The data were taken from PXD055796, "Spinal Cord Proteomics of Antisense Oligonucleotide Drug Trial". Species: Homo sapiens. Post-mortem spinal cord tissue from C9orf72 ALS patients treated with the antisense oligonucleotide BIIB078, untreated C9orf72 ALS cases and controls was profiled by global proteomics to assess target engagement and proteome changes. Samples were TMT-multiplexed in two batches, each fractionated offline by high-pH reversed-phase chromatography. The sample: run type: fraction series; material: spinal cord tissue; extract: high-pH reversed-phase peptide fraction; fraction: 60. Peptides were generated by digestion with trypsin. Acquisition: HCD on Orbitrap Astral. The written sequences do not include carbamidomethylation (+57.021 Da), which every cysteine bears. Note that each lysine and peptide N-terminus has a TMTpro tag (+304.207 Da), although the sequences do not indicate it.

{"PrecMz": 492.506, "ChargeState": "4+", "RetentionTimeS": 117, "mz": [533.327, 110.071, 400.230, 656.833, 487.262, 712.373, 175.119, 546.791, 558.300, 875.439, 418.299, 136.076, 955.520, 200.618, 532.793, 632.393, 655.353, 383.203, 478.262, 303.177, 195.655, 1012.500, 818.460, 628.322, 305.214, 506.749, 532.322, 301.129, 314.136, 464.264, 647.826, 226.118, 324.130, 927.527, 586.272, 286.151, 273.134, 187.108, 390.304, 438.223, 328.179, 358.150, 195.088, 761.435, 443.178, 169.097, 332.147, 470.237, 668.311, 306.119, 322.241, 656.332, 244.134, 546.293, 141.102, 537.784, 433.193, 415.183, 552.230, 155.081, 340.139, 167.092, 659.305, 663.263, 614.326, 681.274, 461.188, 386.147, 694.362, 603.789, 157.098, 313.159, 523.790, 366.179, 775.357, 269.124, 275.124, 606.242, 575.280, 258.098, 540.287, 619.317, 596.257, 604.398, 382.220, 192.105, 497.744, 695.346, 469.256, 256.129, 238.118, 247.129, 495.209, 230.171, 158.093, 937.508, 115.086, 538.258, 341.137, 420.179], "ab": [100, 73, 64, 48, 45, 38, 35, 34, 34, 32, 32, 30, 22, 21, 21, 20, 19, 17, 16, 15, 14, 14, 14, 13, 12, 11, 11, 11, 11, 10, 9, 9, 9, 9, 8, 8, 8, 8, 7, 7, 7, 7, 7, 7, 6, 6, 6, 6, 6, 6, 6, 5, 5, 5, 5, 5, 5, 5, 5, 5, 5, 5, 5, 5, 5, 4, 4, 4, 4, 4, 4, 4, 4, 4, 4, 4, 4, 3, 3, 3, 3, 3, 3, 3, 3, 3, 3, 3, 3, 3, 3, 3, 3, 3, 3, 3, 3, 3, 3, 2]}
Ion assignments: 175.119 y1; 303.177 y2; 400.230 y3; 200.618 y3²⁺; 487.262 y4; 244.134 y4²⁺; 558.300 y5; 655.353 y6; 328.179 y6²⁺; 712.373 y7; 875.439 y8; 438.223 y8²⁺; 1012.500 y9; 506.749 y9²⁺; 575.280 y10²⁺; 603.789 y11²⁺; 668.311 y12²⁺; 775.357 y14²⁺; 418.299 b1; 533.327 b2; 632.393 b3; 761.435 b4; 818.460 b5; 955.520 b6; 478.262 b6²⁺; 546.791 b7²⁺; 628.322 b8²⁺; 656.833 b9²⁺; 158.093 y1-NH3; 286.151 y2-NH3; 382.220 y3-H2O; 383.203 y3-NH3; 192.105 y3-NH3²⁺; 469.256 y4-H2O; 470.237 y4-NH3; 540.287 y5-H2O; 694.362 y7-H2O; 695.346 y7-NH3; 497.744 y9-H2O²⁺; 659.305 y12-H2O²⁺; 937.508 b6-H2O; 537.784 b7-H2O²⁺; 619.317 b8-H2O²⁺; 647.826 b9-H2O²⁺; 390.304 a1; 604.398 a3; 927.527 a6; 141.102 internal PA-CO; 155.081 internal GP; 167.092 internal GH-CO; 169.097 internal PA; 195.088 internal GH; 226.118 internal PQ; 238.118 internal PAS-H2O; 247.129 internal HH-CO; 256.129 internal PAS; 273.134 internal HY-CO; 275.124 internal HH; 301.129 internal HY; 306.119 internal EGH-H2O; 324.130 internal EGH; 332.147 internal GHH; 358.150 internal HYG; 461.188 internal EGHH; 495.209 internal GHHY; 110.071 H immonium; 136.076 Y immonium; 305.214 intact tag
Possible sequences: {"IDVEGHHYGPASPQR": "very strong, 99%"}
Modified residues: only the fixed ones; Chemical formula: C80[13C]7H132N24[15N]2O26; Calculated mass: 1965.9982 Da; Intensity explained: 84%; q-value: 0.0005; Source protein: Glycerophosphocholine cholinephosphodiesterase ENPP6 (ENPP6, Q6UWR7); Location: 192-206; Neutral mass: 1965.995 Da; Order not fixed by the main ion series: none